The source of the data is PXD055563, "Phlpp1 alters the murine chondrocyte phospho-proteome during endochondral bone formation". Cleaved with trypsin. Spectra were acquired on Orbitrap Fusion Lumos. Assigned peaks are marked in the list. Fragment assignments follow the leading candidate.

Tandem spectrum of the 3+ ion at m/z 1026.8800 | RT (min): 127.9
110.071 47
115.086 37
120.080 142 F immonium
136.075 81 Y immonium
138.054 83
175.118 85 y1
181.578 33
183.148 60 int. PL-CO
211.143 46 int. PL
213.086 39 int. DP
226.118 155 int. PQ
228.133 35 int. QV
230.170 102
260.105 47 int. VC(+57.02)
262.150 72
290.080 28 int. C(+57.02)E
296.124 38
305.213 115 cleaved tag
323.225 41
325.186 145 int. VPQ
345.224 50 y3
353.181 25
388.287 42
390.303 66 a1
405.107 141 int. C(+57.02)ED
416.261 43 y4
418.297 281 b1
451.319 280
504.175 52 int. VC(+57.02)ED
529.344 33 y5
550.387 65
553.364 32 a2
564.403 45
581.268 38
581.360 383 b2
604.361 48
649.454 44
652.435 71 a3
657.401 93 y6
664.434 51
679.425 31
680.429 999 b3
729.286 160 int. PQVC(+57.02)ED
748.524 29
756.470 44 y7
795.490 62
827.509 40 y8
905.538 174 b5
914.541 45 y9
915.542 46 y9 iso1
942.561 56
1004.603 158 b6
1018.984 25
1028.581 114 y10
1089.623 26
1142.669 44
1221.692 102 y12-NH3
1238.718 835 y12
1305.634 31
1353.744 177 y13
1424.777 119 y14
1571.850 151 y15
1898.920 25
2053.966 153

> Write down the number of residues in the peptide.
The peptide has 25 residues.

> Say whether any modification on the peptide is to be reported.
Yes. Reportable: a TMTpro tag on the N-terminus and carbamidomethylation on C7.

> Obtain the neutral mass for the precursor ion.
3077.618 Da [(m/z − 1.00728) × 3].

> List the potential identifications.
(+304.21)-IYVPQVC(+57.02)EDVFADPLNSAVQLAGLR (99%)

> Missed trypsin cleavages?
None present.

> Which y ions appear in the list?
y1, y3, y4, y5, y6, y7, y8, y9, y10, y12, y13, y14 and y15.